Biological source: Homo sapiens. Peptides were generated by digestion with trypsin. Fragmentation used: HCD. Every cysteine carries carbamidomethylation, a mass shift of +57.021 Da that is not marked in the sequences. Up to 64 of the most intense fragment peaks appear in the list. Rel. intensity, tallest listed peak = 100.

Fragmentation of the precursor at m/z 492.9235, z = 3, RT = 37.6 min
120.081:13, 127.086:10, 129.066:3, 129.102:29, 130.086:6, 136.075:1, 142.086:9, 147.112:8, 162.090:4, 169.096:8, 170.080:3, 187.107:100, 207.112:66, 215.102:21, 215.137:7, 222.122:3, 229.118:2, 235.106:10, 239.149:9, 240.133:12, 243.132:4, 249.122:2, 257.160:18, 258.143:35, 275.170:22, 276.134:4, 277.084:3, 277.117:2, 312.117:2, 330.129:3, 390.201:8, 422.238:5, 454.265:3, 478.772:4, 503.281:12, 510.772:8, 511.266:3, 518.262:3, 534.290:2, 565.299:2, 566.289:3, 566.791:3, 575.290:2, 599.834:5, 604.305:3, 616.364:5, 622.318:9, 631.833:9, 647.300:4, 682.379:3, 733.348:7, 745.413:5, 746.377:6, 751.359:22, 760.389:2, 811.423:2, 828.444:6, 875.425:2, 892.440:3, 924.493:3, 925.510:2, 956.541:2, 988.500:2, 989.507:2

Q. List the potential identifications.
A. DVLEKM(ox)ELLDQK (99%)

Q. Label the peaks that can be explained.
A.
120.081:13 ?, 127.086:10 ?, 129.066:3 ?, 129.102:29 y1-H2O, 130.086:6 y1-NH3, 136.075:1 ?, 142.086:9 ?, 147.112:8 y1, 162.090:4 ?, 169.096:8 ?, 170.080:3 ?, 187.107:100 a2, 207.112:66 ?, 215.102:21 b2, 215.137:7 int(LE-CO), 222.122:3 ?, 229.118:2 int(LD), 235.106:10 ?, 239.149:9 ?, 240.133:12 ?, 243.132:4 int(LE), 249.122:2 ?, 257.160:18 y2-H2O, 258.143:35 y2-NH3, 275.170:22 y2, 276.134:4 int(KM(ox)), 277.084:3 int(M(ox)E), 277.117:2 ?, 312.117:2 ?, 330.129:3 ?, 390.201:8 y3, 422.238:5 ?, 454.265:3 ?, 478.772:4 y8-CH4SO^2, 503.281:12 y4, 510.772:8 y8^2, 511.266:3 ?, 518.262:3 int(LEKM(ox)), 534.290:2 ?, 565.299:2 ?, 566.289:3 y9-H2O^2, 566.791:3 y9-H2O^2 13C, 575.290:2 y9^2, 599.834:5 y10-CH4SO^2, 604.305:3 ?, 616.364:5 y5, 622.318:9 ?, 631.833:9 y10^2, 647.300:4 ?, 682.379:3 ?, 733.348:7 ?, 745.413:5 y6, 746.377:6 ?, 751.359:22 ?, 760.389:2 ?, 811.423:2 ?, 828.444:6 y7-CH4SO, 875.425:2 ?, 892.440:3 y7, 924.493:3 ?, 925.510:2 ?, 956.541:2 y8-CH4SO, 988.500:2 ?, 989.507:2 ?